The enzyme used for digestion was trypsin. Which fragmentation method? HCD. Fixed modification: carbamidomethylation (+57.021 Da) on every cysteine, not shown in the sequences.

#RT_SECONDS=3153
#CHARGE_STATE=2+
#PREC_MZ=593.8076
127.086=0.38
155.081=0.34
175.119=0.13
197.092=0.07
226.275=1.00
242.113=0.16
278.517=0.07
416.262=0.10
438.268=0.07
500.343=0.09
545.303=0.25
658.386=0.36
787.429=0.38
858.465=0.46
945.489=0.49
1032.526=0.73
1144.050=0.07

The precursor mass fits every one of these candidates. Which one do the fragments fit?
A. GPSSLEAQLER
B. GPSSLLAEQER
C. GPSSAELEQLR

It is C, GPSSAELEQLR.

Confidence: 99%
Peak annotations:
- 175.119: y1 +R
- 416.262: y3 +QL
- 545.303: y4 +E
- 658.386: y5 +L
- 787.429: y6 +E
- 858.465: y7 +A
- 945.489: y8 +S
- 1032.526: y9 +S
- 155.081: b2 +GP
- 242.113: b3 +S
- 127.086: a2